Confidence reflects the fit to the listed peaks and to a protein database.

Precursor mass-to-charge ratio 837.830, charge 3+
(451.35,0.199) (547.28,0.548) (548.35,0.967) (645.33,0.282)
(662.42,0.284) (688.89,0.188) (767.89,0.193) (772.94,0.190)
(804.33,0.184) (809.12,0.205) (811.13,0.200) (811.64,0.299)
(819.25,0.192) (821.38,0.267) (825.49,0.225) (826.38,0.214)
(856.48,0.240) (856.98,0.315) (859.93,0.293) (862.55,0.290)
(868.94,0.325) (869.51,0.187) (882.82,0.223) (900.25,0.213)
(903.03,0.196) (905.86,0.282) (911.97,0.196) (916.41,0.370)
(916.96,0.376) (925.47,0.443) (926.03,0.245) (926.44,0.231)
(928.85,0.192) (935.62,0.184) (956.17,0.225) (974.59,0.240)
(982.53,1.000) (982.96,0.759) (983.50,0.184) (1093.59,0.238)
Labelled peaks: 451.35 y(1) +K[TMTpro], 548.35 y(2) +P, 662.42 y(3) +N, 862.55 y(5) +SL, 1093.59 b(4), 547.28 b(4)++, 688.89 b(7)++ +PVS, 825.49 b(9)++ +WS, 868.94 b(10)++ +S, 925.47 b(11)++ +L, 982.53 b(12)++ +N, 772.94 b(8)-H2O++, 645.33 b(6)++ or y(3)-NH3
Sequence: [TMTpro]-K[TMTpro]NLEPVSWSSLNPK[TMTpro]
Assignment confidence: 0.99
Mods: a TMTpro tag on the N-terminus, a TMTpro tag on K1 and a TMTpro tag on K14
Formula: C96[13C]21H190N22[15N]6O31
Bonds covered: 7 of 13
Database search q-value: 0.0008
Measured neutral mass: 2510.468 Da
Residues the ladder does not order: K1-E4, P5-S7, W8-S9

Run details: Sample source (organism): Macaca mulatta. Digested with trypsin. Spectra were acquired on Orbitrap Fusion. Fragment masses are of low resolution, good to about 0.5 m/z.